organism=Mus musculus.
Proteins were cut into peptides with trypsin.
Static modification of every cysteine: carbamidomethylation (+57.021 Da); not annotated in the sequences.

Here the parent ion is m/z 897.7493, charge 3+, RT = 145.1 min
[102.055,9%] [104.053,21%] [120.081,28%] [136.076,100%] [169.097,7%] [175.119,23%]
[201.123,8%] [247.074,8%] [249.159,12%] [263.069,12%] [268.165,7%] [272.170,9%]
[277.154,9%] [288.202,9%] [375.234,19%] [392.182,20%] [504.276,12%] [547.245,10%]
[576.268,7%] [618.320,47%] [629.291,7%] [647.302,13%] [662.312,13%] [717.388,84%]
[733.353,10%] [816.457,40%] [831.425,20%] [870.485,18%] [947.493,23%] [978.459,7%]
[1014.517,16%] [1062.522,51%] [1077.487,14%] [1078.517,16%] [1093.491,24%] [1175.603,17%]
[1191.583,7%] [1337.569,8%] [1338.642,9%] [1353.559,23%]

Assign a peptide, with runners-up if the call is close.
1. APVTYDALM(ox)DMEYLDMVVNESLR (prob. 0.95)

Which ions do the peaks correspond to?
175.12: y1; 288.20: y2; 375.23: y3; 504.28: y4; 618.32: y5; 717.39: y6; 816.46: y7; 947.49: y8; 1062.52: y9; 1175.60: y10; 169.10: b2; 268.17: b3; 647.30: b6; 831.43: b8; 978.46: b9; 1093.49: b10; 1353.56: b12; 629.29: b6-H2O; 201.12: internal VT; 247.07: internal DM; 249.16: internal YL-CO; 263.07: internal M(ox)D; 277.15: internal YL; 392.18: internal YLD; 576.27: internal PVTYD; 102.06: imm E; 104.05: imm M; 136.08: imm Y

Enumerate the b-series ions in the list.
b2, b3, b6, b8, b9, b10 and b12.